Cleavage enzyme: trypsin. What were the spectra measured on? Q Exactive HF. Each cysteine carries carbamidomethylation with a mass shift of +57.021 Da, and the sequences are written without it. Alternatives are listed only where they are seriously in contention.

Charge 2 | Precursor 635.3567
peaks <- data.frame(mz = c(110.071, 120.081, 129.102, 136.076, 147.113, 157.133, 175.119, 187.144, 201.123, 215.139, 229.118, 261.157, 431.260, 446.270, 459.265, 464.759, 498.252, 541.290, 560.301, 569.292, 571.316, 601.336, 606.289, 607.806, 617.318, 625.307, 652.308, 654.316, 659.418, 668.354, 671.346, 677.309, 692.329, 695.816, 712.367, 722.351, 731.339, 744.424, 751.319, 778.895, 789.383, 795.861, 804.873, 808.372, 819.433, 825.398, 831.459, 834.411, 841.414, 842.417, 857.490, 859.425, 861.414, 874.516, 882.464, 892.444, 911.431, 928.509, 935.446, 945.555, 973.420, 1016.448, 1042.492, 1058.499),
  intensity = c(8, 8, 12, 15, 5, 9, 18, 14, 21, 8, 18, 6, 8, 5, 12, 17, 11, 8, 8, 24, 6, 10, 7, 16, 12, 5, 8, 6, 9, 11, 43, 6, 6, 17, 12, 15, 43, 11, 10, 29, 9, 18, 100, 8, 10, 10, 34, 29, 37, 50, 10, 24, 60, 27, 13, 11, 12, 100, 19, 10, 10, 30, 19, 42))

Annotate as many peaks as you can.
147.113 y1 | 261.157 y2 | 431.260 y4 | 560.301 y5 | 744.424 y7 | 831.459 y8 | 928.509 y9 | 464.759 y9 2+ | 229.118 b2 | 129.102 y1-H2O | 201.123 a2

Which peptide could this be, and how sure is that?
  EVLPSAIEAVNK: very high, 99%

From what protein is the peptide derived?
Uncharacterized protein (PPAR00522_LOCUS16903, A0A7S0VDH0, Polytomella parva), residues 80 to 91.

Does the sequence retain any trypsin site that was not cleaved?
No site was missed.